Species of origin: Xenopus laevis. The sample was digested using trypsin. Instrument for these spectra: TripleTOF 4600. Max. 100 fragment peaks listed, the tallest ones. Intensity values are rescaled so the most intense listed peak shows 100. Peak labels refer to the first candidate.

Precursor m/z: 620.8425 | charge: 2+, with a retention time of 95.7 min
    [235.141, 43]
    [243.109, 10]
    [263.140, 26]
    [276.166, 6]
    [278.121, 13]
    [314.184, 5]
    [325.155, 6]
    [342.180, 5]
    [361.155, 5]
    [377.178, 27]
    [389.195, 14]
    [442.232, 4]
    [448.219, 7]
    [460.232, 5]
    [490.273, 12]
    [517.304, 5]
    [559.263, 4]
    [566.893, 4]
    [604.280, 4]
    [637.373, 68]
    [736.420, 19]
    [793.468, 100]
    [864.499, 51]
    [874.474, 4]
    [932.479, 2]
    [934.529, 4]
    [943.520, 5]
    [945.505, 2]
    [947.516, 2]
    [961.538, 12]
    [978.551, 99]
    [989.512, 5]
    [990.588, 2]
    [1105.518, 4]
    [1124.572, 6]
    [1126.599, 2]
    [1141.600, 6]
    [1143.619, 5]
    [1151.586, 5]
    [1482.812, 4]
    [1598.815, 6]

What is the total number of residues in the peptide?
11 residues.

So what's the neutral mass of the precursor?
The neutral mass is 1239.670 Da, from (m/z − 1.00728) × 2.

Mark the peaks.
235.14 a2, 243.11 int(NAG), 263.14 b2, 276.17 y2, 342.18 int(NAGV), 377.18 b3, 448.22 b4, 637.37 y5, 793.47 y7, 864.50 y8, 947.52 b9-H2O, 978.55 y9, 1124.57 y10-NH3, 1141.60 y10

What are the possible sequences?
1. VYNAGVFTLTR: 0.99

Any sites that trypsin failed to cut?
The peptide contains none.

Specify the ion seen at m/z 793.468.
m/z 793.468 corresponds to y7, i.e. the last 7 residues (GVFTLTR), charge 1+.

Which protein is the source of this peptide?
NADH dehydrogenase [ubiquinone] 1 beta subcomplex subunit 6 (XELAEV_18009982mg, A0A974DTB2), residues 64 to 74.

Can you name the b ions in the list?
b2, b3 and b4.